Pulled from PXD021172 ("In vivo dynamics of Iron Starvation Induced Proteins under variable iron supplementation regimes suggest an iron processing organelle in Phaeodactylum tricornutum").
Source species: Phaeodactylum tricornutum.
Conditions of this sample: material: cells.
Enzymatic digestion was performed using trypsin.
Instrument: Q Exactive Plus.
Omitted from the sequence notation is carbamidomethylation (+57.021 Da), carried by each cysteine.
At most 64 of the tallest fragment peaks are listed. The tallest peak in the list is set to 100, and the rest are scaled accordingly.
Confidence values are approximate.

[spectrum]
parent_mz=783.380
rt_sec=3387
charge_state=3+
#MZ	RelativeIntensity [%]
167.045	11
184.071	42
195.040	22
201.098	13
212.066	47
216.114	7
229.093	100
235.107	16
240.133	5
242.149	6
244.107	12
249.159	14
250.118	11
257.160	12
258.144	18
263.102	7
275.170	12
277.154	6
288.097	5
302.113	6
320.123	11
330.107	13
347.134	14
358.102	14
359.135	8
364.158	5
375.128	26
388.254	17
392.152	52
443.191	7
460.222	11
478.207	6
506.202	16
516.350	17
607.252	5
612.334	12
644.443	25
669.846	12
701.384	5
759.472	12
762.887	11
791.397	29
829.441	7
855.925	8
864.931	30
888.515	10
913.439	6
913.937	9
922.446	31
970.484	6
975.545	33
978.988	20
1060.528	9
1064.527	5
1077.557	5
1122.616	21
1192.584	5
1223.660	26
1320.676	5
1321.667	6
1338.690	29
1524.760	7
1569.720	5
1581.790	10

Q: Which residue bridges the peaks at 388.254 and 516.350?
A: That is a gap of 128.096, so it matches lysine (K) (residue mass 128.095).

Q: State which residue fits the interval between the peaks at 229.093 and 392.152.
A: Subtraction gives 163.059, which matches the residue mass of tyrosine (Y) (163.063).

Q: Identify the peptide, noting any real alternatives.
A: NNYLDFGWDTFSEDKKLQK
Posterior probability: 0.99
Also possible: none in contention

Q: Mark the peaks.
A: {"b(2)": 229.09, "b(3)": 392.15, "b(2)-NH3": 212.07, "y(8)": 975.55, "y(15)++": 922.45, "y(14)++": 864.93, "y(13)++": 791.40, "y(11)": 1338.69, "y(10)": 1223.66, "b(3)-NH3": 375.13, "y(5)": 644.44, "y(9)": 1122.62, "y(16)++": 978.99, "y(2)-NH3": 258.14, "y(3)": 388.25, "y(4)": 516.35, "int(DFGW)": 506.20, "int(FS)": 235.11, "int(YL-CO)": 249.16, "a(2)": 201.10, "y(2)": 275.17, "y(2)-H2O": 257.16, "y(6)": 759.47, "int(GW)": 244.11, "y(10)++": 612.33, "y(11)++": 669.85, "int(DFG)": 320.12, "y(12)++": 762.89, "y(13)": 1581.79, "y(7)": 888.52, "y(15)-NH3++": 913.94, "y(17)++": 1060.53, "int(GWD)": 359.14, "y(14)-H2O++": 855.93, "int(DF)": 263.10, "y(12)": 1524.76, "int(GW-CO)": 216.11, "y(15)-H2O++": 913.44, "int(LQ)": 242.15, "y(11)-NH3": 1321.67, "int(YL)": 277.15, "int(WD)": 302.11, "a(3)": 364.16, "y(11)-H2O": 1320.68}

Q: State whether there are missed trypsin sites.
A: The number of missed sites is 2: after K15 and K16.

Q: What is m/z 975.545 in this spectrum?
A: The annotation at m/z 975.545 is y(8), which stands for the last 8 residues (SEDKKLQK), charge 1+.

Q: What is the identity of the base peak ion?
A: m/z 229.093 represents b(2), namely the first 2 residues (NN), charge 1+.